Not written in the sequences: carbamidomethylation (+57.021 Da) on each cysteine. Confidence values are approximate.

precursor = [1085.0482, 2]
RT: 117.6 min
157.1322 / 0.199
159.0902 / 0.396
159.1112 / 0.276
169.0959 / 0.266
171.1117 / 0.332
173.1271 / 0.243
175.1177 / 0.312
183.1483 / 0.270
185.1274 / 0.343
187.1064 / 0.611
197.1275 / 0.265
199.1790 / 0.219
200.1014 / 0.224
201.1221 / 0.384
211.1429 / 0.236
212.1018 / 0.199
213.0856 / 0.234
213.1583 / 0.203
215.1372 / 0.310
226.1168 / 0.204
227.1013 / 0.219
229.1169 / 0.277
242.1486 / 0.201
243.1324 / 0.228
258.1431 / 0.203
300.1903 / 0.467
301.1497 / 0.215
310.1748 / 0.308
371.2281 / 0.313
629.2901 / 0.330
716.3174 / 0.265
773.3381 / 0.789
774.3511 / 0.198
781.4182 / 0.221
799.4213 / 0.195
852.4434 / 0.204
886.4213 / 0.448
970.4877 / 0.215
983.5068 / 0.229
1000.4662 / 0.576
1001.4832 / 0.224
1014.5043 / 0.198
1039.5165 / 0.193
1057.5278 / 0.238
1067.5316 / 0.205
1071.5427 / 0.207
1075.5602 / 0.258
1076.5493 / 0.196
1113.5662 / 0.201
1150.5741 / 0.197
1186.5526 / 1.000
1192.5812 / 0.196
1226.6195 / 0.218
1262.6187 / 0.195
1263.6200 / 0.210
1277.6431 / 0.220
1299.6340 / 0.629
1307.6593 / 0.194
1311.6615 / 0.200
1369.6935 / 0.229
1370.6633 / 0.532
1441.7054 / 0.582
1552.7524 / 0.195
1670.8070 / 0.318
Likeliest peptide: SVIAQTQAAIWNLGSGFN(deam)YK
P(correct): 0.95
Other possibilities: none found
Elemental formula: C99H149N25O30
Mass error: -3.9 ppm
Bonds covered: 14 of 19
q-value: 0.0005
Observed mass: 2168.082 Da
Residues whose order the peaks leave open: S1-V2, T6-Q7, G16-N18, Y19-K20
Fragment annotation: y2 at 310.17; y5 at 629.29; y6 at 716.32; y7 at 773.34; y8 at 886.42; y9 at 1000.47; y10 at 1186.55; y11 at 1299.63; y12 at 1370.66; y13 at 1441.71; y15 at 1670.81; b2 at 187.11; b3 at 300.19; b4 at 371.23; b8 at 799.42; y14-NH3 at 1552.75; b2-H2O at 169.10; b8-H2O at 781.42; b9-H2O at 852.44; a2 at 159.11; int. IA-CO at 157.13; int. LG at 171.11; int. IA at 185.13; int. AQ at 200.10; int. VI at 213.16; int. LGS at 258.14; int. AQT at 301.15; imm W at 159.09

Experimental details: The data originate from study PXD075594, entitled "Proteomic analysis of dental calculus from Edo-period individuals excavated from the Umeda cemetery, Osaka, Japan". Proteolysis: trypsin. Instrument used: Q Exactive Plus. Fragmentation used: HCD.